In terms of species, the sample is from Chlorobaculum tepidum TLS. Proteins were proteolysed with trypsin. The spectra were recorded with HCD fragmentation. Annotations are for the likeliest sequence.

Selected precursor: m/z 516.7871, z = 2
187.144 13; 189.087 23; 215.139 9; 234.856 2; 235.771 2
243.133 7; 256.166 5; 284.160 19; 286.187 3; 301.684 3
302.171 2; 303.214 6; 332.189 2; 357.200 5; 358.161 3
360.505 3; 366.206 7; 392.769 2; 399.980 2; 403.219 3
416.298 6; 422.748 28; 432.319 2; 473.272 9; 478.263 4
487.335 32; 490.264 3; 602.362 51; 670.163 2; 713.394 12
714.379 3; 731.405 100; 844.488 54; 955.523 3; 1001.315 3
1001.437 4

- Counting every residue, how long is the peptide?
  9 residues in total.

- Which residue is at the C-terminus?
  The residue is arginine (R).

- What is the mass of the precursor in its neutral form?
  Mass (neutral) 1031.560 Da, computed as (m/z − 1.00728) × 2.

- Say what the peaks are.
  187.144 TI-CO internal, 189.087 b2, 215.139 TI internal, 243.133 IE internal, 284.160 b3-H2O, 286.187 y2-NH3, 301.684 y5^2, 302.171 b3, 303.214 y2, 357.200 y6-H2O^2, 358.161 IED internal, 366.206 y6^2, 416.298 y3, 422.748 y7^2, 473.272 y8^2, 487.335 y4, 602.362 y5, 713.394 y6-H2O, 714.379 y6-NH3, 731.405 y6, 844.488 y7

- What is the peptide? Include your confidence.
  1. STIEDALKR [0.99]

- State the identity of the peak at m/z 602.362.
  Peak m/z 602.362 -> y5: the last 5 residues (DALKR), charge 1+.